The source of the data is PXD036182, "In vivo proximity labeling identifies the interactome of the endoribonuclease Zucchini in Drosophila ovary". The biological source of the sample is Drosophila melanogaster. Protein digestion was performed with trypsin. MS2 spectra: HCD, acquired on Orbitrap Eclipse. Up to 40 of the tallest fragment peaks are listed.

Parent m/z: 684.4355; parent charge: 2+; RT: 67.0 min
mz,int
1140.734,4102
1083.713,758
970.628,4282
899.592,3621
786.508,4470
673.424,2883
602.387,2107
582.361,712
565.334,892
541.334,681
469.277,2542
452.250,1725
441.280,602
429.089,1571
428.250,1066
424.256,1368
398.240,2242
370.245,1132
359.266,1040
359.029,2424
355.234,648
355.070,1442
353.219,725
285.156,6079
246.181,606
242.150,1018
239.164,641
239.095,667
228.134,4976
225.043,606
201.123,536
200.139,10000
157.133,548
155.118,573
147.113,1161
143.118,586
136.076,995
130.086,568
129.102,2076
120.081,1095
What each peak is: 147.113: y1 +K, 246.181: y2 +V, 359.266: y3 +L, 602.387: y6 +GSV, 673.424: y7 +A, 786.508: y8 +I, 899.592: y9 +I, 970.628: y10 +A, 1083.713: y11 +L, 1140.734: y12 +G, 228.134: b2 +(+57.02)-GL, 285.156: b3 +G, 398.240: b4 +L, 469.277: b5 +A, 582.361: b6 +I, 129.102: y1-H2O, 130.086: y1-NH3, 200.139: a2, 370.245: a4, 441.280: a5, 242.150: GLA internal, 355.234: LGLA internal
Proposed peptides:
- (+57.02)-GLGLAIIAGSVLVK	50%